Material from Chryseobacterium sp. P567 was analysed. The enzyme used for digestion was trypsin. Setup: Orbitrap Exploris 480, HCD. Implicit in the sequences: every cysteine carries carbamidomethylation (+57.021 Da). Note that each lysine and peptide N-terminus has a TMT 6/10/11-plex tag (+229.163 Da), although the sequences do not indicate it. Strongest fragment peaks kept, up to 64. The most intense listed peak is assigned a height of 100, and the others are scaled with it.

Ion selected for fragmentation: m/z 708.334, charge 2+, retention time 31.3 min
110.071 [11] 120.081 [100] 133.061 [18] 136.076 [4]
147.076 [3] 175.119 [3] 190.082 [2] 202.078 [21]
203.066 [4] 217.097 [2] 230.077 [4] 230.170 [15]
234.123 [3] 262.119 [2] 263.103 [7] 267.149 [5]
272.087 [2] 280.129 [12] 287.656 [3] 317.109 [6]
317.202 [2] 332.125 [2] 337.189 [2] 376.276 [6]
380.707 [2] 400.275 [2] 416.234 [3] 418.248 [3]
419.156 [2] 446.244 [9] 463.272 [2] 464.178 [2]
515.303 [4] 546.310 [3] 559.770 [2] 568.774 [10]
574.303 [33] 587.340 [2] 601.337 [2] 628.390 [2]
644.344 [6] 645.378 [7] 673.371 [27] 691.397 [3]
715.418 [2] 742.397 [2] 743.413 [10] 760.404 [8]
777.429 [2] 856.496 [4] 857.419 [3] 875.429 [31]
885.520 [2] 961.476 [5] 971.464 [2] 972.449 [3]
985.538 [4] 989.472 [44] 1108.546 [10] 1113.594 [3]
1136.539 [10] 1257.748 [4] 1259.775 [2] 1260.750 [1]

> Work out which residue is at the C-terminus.
Asparagine, i.e. N.

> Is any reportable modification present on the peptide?
No modification to report.

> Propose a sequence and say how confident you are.
SEQVSDNFFN (0.99)

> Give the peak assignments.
{"immonium F": 120.08, "y1": 133.06, "internal SD": 203.07, "internal DN": 230.08, "whole tag": 230.17, "y2-H2O": 262.12, "y2-NH3": 263.10, "y2": 280.13, "internal SDN": 317.11, "b1": 317.20, "a2": 418.25, "b2": 446.24, "internal SDNF": 464.18, "a3": 546.31, "b3": 574.30, "a4": 645.38, "b4": 673.37, "b5-H2O": 742.40, "b5": 760.40, "b6-H2O": 857.42, "b6": 875.43, "a7": 961.48, "b7-H2O": 971.46, "b7-NH3": 972.45, "b7": 989.47, "a8": 1108.55, "b8": 1136.54}

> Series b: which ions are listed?
b1, b2, b3, b4, b5, b6, b7 and b8.

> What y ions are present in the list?
y1 and y2.